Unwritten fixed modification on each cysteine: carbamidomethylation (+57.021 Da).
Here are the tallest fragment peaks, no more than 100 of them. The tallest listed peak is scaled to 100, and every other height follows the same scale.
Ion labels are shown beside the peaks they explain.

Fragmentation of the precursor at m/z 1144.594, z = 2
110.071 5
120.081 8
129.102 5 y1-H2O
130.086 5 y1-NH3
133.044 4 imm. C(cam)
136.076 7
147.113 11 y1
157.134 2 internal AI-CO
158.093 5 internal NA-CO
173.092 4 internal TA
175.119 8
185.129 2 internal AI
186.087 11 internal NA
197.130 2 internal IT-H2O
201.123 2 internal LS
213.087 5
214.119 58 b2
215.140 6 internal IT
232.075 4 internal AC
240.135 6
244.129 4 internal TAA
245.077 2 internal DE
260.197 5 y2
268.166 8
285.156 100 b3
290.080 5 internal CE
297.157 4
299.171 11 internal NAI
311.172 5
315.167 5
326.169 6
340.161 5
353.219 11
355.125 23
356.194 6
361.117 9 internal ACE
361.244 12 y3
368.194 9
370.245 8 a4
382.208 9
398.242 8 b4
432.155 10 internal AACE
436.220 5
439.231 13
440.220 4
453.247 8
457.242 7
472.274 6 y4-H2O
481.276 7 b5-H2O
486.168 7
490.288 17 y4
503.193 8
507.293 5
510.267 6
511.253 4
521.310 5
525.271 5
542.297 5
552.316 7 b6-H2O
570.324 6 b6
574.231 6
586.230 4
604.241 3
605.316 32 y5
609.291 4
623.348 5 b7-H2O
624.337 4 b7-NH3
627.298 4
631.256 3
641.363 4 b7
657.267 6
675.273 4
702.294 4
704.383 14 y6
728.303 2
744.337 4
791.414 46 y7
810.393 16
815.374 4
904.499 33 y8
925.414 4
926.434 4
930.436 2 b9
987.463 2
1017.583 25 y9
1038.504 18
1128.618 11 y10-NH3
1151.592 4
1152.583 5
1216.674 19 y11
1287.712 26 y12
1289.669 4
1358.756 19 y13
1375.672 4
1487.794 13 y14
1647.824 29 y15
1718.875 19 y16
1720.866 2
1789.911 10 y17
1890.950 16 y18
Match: VNAITAACEAAAQILSVDETIK
Confidence: 99%
Modified residues: only the fixed ones; Monoisotopic mass: 2287.1730 Da; Explained intensity: 67%; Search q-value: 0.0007; Observed mass: 2287.173 Da; Residues the ladder does not order: V1-N2, A12-Q13

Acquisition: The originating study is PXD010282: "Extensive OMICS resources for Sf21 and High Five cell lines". Species listed for the study: Spodoptera frugiperda and Trichoplusia ni. Experimental condition: strain: Sf21; material: cells; extract: tryptic peptides, high pH reversed-phase prefractionated; method: MaxQuant Andromeda peak list, HCD FTMS. Proteins were proteolysed with trypsin. Processing: isotope clusters collapsed and converted to charge 1; other peaks left as measured.